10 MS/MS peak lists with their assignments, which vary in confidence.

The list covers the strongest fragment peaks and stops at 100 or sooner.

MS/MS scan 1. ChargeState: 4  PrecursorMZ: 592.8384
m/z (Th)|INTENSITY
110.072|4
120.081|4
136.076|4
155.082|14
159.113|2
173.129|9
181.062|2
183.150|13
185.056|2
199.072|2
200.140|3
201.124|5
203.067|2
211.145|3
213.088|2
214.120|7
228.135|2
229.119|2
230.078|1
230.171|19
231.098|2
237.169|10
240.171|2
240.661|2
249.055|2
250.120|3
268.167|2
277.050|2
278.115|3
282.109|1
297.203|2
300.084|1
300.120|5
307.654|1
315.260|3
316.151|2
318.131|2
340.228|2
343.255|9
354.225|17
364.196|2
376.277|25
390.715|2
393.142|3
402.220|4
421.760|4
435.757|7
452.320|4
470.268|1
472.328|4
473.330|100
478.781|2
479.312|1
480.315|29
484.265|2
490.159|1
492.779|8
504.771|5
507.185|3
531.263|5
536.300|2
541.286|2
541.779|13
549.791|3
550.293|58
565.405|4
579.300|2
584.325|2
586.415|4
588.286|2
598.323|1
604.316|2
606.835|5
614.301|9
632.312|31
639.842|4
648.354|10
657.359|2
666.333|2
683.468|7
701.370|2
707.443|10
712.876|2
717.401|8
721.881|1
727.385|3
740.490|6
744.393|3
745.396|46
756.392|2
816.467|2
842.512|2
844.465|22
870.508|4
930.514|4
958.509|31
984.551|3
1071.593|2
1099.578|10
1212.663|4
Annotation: 110.072 is Imm-H; 136.076 is Imm-Y; 155.082 is GP internal; 183.150 is PL-CO internal; 200.140 is IN-CO internal; 201.124 is N[+0.9840]L-CO internal; 211.145 is PL internal; 213.088 is TE-H2O internal; 228.135 is IN internal; 229.119 is N[+0.9840]L internal; 230.078 is NN[+0.9840] internal; 230.171 is tag ion; 231.098 is TE internal; 237.169 is y2++; 240.661 is b2++; 250.120 is NY-CO internal; 268.167 is GPL internal; 278.115 is NY internal; 297.203 is b3++; 300.120 is TES-H2O internal; 315.260 is a1; 316.151 is ESV internal; 318.131 is TES internal; 343.255 is b1; 354.225 is b4++; 376.277 is y1; 393.142 is YNN[+0.9840] internal; 435.757 is b5++; 452.320 is a2; 473.330 is y2; 480.315 is b2; 484.265 is b6-NH3++; 492.779 is b6++; 507.185 is NYNN[+0.9840] internal; 541.286 is b7-H2O++; 541.779 is b7-NH3++; 550.293 is b7++; 565.405 is a3; 586.415 is y3; 598.323 is b8-NH3++; 606.835 is b8++; 648.354 is b9-H2O++; 657.359 is b9++; 683.468 is y4; 707.443 is b4; 712.876 is b10-H2O++; 721.881 is b10++; 740.490 is y5; 756.392 is b11-H2O++; 842.512 is a5; 870.508 is b5; 984.551 is b6; 1071.593 is a7; 1099.578 is b7; 1212.663 is b8
Top candidate: [+229.1629]-LHINYNN[+0.9840]LTESVGPLPK[+229.1629] (near certain, 98%)
Modified residues: a TMT 6/10/11-plex tag on the N-terminus, deamidation on N7 and a TMT 6/10/11-plex tag on K17
Elemental formula: C102[13C]8H176N24[15N]2O31
Cleavages seen: 15 of 16
Measured neutral mass: 2367.324 Da

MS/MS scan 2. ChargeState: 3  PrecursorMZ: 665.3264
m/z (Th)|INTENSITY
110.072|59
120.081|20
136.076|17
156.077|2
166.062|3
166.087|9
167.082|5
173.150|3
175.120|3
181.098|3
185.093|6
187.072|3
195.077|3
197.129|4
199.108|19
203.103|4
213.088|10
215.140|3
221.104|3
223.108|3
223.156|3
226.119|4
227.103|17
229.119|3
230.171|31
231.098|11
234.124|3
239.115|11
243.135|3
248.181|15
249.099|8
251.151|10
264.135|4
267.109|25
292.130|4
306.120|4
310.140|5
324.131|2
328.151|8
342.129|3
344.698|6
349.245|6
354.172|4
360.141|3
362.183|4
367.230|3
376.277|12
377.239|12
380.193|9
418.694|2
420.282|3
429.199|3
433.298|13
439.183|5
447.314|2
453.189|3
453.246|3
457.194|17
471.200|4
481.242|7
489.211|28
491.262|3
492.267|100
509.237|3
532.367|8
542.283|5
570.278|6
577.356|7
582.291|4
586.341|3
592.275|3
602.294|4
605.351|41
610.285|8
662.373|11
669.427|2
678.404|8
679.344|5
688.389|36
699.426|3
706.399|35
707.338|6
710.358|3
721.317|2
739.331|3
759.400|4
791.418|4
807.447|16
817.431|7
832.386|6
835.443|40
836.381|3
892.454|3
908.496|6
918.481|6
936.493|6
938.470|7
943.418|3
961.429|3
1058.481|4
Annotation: none
Top candidate: no reliable match
Measured neutral mass: 1992.957 Da

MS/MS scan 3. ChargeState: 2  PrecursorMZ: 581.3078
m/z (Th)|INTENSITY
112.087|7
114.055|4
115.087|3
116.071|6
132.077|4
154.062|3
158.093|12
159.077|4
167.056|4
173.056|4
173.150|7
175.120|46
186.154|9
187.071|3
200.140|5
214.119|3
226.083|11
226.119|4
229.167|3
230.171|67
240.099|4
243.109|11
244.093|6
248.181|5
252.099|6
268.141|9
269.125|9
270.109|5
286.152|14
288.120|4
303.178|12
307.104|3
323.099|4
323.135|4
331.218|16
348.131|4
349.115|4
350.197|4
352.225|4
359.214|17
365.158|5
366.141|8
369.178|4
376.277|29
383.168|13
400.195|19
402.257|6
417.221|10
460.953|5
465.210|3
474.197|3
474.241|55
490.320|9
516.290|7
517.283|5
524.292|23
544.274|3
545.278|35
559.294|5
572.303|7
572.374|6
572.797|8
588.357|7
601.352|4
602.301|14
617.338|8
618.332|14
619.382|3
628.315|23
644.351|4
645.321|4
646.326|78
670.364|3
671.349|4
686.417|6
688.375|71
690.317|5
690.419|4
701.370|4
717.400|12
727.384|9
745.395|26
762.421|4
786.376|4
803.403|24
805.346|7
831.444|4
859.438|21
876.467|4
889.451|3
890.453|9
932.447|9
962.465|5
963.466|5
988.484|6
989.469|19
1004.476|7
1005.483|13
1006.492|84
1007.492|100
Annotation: 112.087 is Imm-R-NH3; 158.093 is y1-NH3; 175.120 is y1; 230.171 is tag ion; 286.152 is y2-H2O; 331.218 is a1; 359.214 is b1; 474.241 is b2; 517.283 is a3; 545.278 is b3; 572.303 is parent-H2O++; 572.797 is parent-H2O++ iso1
Top candidate: [+229.1629]-EDAAQ[+0.9840]LQ[+0.9840]R (likely, 70%) or [+229.1629]-EDQALNSR (long shot, 15%)
Measured neutral mass: 1160.601 Da

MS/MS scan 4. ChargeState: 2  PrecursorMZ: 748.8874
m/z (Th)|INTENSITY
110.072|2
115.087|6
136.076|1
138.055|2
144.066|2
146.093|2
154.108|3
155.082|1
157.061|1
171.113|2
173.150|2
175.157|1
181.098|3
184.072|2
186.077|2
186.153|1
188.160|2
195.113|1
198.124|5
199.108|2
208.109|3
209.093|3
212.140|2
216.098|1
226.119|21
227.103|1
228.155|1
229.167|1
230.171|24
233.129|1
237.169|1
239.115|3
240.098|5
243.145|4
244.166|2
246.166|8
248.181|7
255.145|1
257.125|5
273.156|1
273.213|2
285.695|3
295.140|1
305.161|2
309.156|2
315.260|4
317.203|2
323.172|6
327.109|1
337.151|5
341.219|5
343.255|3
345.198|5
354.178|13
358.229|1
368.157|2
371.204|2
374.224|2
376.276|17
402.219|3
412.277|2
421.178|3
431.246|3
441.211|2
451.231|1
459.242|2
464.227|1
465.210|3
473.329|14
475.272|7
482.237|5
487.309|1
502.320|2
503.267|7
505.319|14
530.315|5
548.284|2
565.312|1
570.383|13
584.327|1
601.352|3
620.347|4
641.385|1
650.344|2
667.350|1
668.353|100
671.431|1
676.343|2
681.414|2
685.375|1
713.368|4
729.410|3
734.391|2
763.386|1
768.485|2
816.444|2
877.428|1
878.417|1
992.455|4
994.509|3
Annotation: 136.076 is Imm-Y; 230.171 is tag ion; 317.203 is a1; 345.198 is b1; 374.224 is a2; 376.276 is y1; 402.219 is b2; 475.272 is a3; 487.309 is y2-H2O; 503.267 is b3; 505.319 is y2; 548.284 is y7++; 620.347 is y3; 734.391 is y4; 763.386 is b5; 877.428 is b6; 878.417 is b6 iso1; 992.455 is b7; 994.509 is y6
Top candidate: [+229.1629]-N[+0.9840]GTPYNN[+0.9840]EK[+229.1629] (very likely, 95%)
Modified residues: a TMT 6/10/11-plex tag on the N-terminus, deamidation on N1, deamidation on N7 and a TMT 6/10/11-plex tag on K9
Elemental formula: C59[13C]8H103N13[15N]2O23
Cleavages seen: 7 of 8
Measured neutral mass: 1495.760 Da

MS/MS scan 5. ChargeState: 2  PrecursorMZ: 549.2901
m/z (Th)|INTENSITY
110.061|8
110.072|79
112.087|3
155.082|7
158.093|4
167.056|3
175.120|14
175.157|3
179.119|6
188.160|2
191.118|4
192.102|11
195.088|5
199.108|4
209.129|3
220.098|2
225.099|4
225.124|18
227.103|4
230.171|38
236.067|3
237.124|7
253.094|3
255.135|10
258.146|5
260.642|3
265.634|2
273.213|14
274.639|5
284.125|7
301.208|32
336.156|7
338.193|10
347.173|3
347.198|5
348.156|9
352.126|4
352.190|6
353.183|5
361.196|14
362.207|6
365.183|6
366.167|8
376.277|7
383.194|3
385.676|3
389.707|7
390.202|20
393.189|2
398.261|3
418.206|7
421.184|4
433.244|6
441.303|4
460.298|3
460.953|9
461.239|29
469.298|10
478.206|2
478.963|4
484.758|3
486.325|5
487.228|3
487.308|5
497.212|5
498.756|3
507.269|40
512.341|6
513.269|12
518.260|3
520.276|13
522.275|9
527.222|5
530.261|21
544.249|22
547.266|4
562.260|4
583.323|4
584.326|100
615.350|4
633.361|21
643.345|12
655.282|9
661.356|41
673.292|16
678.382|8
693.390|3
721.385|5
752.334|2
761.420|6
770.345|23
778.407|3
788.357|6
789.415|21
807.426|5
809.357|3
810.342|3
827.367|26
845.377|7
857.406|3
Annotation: 112.087 is Imm-R-NH3; 158.093 is y1-NH3; 175.120 is y1; 230.171 is tag ion; 273.213 is a1; 301.208 is b1; 433.244 is a2; 461.239 is b2; 520.276 is a3; 530.261 is b3-H2O; 633.361 is a4; 643.345 is b4-H2O; 661.356 is b4
Top candidate: [+229.1629]-AC[+57.0215]SLNFR selected as M+1 (very likely, 85%)
Modified residues: a TMT 6/10/11-plex tag on the N-terminus and carbamidomethylation on C2
Elemental formula: C44[13C]4H78N13[15N]O13S
Cleavages seen: 4 of 6
Measured neutral mass: 1096.566 Da (M+1 peak)

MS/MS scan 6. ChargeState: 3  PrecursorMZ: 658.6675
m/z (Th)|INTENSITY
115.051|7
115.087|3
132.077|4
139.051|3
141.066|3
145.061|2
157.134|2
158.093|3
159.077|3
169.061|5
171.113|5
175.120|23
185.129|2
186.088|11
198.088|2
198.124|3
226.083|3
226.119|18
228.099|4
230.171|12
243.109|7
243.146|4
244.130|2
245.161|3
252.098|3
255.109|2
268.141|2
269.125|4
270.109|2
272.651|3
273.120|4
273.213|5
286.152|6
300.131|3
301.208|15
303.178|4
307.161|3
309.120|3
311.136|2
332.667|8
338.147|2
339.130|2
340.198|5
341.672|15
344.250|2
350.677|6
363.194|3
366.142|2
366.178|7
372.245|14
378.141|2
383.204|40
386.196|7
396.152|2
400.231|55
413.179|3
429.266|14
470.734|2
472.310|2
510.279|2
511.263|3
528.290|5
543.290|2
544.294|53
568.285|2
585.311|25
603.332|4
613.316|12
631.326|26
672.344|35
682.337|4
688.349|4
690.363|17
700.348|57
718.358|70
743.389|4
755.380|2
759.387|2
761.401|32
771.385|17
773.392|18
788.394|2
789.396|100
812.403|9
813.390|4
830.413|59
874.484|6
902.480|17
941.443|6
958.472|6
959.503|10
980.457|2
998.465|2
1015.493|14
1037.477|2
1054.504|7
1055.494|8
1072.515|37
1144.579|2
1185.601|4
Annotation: 115.051 is GG internal; 141.066 is SA-H2O internal; 145.061 is SG internal; 157.134 is AL-CO internal; 158.093 is y1-NH3; 159.077 is SA internal; 171.113 is LG internal; 175.120 is y1; 185.129 is AL internal; 186.088 is GQ internal; 198.124 is QP-CO internal; 226.119 is QP internal; 230.171 is tag ion; 243.109 is GGQ internal; 255.109 is SGQ-H2O internal; 273.120 is SGQ internal; 273.213 is a1; 286.152 is y2-NH3; 300.131 is GGQG internal; 301.208 is b1; 303.178 is y2; 344.250 is a2; 372.245 is b2; 383.204 is y3-NH3; 400.231 is y3; 429.266 is b3; 470.734 is y9-H2O++; 510.279 is y4-H2O; 511.263 is y4-NH3; 528.290 is y4; 544.294 is b4; 568.285 is y5-NH3; 585.311 is y5; 603.332 is a5; 613.316 is b5-H2O; 631.326 is b5; 672.344 is y6; 690.363 is a6; 700.348 is b6-H2O; 718.358 is b6; 755.380 is y7-H2O; 761.401 is a7; 771.385 is b7-H2O; 773.392 is y7; 789.396 is b7; 812.403 is y8-H2O; 813.390 is y8-NH3; 830.413 is y8; 874.484 is a8; 902.480 is b8; 941.443 is y9-NH3; 958.472 is y9; 959.503 is b9; 998.465 is y10-NH3; 1015.493 is y10; 1054.504 is y11-H2O; 1055.494 is y11-NH3; 1072.515 is y11; 1144.579 is b11; 1185.601 is y12
Top candidate: [+229.1629]-AAGN[+0.9840]SSALGGQGTSGQPQR (near certain, 99%)
Modified residues: a TMT 6/10/11-plex tag on the N-terminus and deamidation on N4
Elemental formula: C76[13C]4H133N26[15N]O31
Cleavages seen: 18 of 18
Measured neutral mass: 1972.981 Da

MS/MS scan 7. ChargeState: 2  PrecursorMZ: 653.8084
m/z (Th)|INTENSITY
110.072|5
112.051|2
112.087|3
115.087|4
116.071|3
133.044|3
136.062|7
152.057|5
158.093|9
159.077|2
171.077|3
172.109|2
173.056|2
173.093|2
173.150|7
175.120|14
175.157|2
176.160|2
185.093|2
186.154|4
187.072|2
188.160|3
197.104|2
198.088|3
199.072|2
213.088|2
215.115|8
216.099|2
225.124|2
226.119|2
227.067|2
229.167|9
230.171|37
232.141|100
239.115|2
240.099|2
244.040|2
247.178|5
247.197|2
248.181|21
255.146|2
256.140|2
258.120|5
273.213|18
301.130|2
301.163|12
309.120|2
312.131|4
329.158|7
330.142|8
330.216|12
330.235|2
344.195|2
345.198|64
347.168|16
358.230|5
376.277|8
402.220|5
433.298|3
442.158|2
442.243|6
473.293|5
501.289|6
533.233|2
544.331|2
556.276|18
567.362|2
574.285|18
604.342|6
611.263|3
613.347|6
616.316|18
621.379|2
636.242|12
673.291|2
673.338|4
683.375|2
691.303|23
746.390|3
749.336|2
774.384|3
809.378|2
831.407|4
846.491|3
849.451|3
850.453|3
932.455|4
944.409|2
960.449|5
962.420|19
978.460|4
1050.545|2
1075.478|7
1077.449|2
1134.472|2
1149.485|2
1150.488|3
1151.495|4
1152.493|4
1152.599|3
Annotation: 112.087 is Imm-R-NH3; 158.093 is y1-NH3; 159.077 is GT internal; 173.056 is N[+0.9840]G internal; 175.120 is y1; 187.072 is GE internal; 198.088 is GTG-H2O internal; 215.115 is y2-NH3; 216.099 is GTG internal; 230.171 is tag ion; 232.141 is y2; 329.158 is y3-H2O; 330.142 is y3-NH3; 345.198 is b1; 347.168 is y3; 402.220 is b2; 473.293 is a3; 501.289 is b3; 533.233 is y5; 616.316 is b4; 673.291 is y7-H2O; 673.338 is b5; 691.303 is y7; 746.390 is a6; 774.384 is b6; 831.407 is b7; 932.455 is a8; 944.409 is y10-H2O; 960.449 is b8; 962.420 is y10; 1075.478 is b9
Top candidate: [+229.1629]-N[+0.9840]GVN[+0.9840]GTGEN[+0.9840]GR (near certain, 99%)
Modified residues: a TMT 6/10/11-plex tag on the N-terminus, deamidation on N1, deamidation on N4 and deamidation on N9
Elemental formula: C48[13C]4H84N15[15N]O23
Cleavages seen: 10 of 10
Measured neutral mass: 1305.602 Da

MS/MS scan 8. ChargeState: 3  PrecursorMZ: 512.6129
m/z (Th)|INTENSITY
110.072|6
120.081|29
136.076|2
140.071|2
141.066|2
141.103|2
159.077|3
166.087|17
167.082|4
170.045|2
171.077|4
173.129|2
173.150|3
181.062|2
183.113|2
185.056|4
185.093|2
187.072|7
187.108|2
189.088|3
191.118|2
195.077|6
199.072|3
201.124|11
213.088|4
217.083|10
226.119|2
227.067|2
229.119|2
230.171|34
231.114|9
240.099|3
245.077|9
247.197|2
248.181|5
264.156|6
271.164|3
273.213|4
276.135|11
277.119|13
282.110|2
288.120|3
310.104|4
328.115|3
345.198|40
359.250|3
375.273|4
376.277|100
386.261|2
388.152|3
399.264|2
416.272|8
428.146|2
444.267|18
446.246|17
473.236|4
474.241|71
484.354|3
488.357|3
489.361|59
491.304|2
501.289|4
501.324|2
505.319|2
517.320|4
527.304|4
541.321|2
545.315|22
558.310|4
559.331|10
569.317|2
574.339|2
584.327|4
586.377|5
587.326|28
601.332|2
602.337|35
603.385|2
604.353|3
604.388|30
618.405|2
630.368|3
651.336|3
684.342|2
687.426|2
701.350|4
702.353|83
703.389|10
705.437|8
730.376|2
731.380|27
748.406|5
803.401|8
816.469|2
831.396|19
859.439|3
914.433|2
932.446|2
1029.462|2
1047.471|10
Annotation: 189.088 is TD-CO internal; 199.072 is TD-H2O internal; 201.124 is IN[+0.9840]-CO internal; 217.083 is TD internal; 227.067 is N[+0.9840]E-H2O internal; 229.119 is IN[+0.9840] internal; 230.171 is tag ion; 245.077 is N[+0.9840]E internal; 345.198 is b1; 359.250 is y1-NH3; 376.277 is y1; 446.246 is a2; 474.241 is b2; 489.361 is y2; 559.331 is a3; 569.317 is b3-H2O; 586.377 is y3-H2O; 587.326 is b3; 604.388 is y3; 684.342 is b4-H2O; 687.426 is y4-H2O; 702.353 is b4; 705.437 is y4; 803.401 is a5; 816.469 is y5-H2O; 831.396 is b5; 914.433 is b6-H2O; 932.446 is b6; 1029.462 is b7-H2O; 1047.471 is b7
Top candidate: [+229.1629]-DEIN[+0.9840]ETDLK[+229.1629] (near certain, 99%)
Modified residues: a TMT 6/10/11-plex tag on the N-terminus, deamidation on N4 and a TMT 6/10/11-plex tag on K9
Elemental formula: C60[13C]8H112N12[15N]2O25
Cleavages seen: 8 of 8
Measured neutral mass: 1534.817 Da

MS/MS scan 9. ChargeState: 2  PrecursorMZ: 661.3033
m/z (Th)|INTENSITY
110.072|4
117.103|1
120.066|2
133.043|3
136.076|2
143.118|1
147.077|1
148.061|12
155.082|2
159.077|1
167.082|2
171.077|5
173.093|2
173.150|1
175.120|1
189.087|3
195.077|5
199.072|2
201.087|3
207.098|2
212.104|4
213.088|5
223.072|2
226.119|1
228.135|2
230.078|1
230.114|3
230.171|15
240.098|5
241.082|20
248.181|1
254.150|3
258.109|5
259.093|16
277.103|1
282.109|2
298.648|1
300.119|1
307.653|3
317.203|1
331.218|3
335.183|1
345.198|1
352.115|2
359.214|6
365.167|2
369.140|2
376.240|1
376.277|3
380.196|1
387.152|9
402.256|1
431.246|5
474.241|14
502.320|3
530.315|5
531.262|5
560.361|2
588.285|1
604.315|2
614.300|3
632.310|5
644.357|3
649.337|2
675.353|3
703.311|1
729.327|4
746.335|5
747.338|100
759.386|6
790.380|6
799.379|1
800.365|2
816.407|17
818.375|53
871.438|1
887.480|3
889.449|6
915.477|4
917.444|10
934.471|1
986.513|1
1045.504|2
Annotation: 159.077 is GT internal; 173.093 is AE-CO internal; 175.120 is y1; 201.087 is AE internal; 230.171 is tag ion; 241.082 is EQ[+0.9840]-H2O internal; 259.093 is EQ[+0.9840] internal; 331.218 is a1; 359.214 is b1; 474.241 is b2; 531.262 is b3; 604.315 is a4; 614.300 is b4-H2O; 632.310 is b4; 729.327 is b5-H2O; 747.338 is b5; 790.380 is a6; 800.365 is b6-H2O; 818.375 is b6
Top candidate: [+229.1629]-EDGTDAEQ[+0.9840]AR (toss-up, 45%) or [+229.1629]-EDGTDAEQAR selected as M+1 (toss-up, 40%)
Measured neutral mass: 1320.592 Da

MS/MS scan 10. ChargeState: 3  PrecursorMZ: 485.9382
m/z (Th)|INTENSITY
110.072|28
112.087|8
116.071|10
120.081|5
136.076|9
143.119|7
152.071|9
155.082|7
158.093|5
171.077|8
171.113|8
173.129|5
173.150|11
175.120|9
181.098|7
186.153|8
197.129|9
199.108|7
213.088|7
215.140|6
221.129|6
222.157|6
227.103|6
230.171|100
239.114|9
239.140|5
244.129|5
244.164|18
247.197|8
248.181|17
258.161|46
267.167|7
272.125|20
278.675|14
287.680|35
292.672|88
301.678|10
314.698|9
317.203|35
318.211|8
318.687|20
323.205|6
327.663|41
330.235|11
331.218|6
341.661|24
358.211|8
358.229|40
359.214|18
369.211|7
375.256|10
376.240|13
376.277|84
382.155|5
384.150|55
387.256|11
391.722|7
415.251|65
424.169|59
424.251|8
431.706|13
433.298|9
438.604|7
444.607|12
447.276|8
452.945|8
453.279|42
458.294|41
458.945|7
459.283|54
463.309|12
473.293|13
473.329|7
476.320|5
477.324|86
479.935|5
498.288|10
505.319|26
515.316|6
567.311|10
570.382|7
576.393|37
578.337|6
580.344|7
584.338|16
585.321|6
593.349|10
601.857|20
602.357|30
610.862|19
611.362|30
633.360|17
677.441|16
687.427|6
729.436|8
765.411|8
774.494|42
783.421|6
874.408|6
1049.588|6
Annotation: 112.087 is Imm-R-NH3; 230.171 is tag ion; 258.161 is b2++; 292.672 is b3-H3PO4++; 331.218 is a1; 341.661 is b3++; 359.214 is b1; 376.277 is y1; 391.722 is b5-H3PO4++; 431.706 is b5-H2O++; 453.279 is parent-H3PO4+++; 477.324 is y2; 479.935 is parent-H2O+++; 498.288 is b2-NH3; 515.316 is b2; 576.393 is y3; 584.338 is b3-H3PO4; 677.441 is y4; 774.494 is y5
Top candidate: [+229.1629]-Q[+0.9840]RS[+79.9663]PTVTK[+229.1629] (near certain, 98%)
Modified residues: a TMT 6/10/11-plex tag on the N-terminus, deamidation on Q1, phosphorylation on S3 and a TMT 6/10/11-plex tag on K8
Elemental formula: C54[13C]8H109N14[15N]2O21P
Cleavages seen: 7 of 7
Measured neutral mass: 1454.793 Da

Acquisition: The material is from Mus musculus.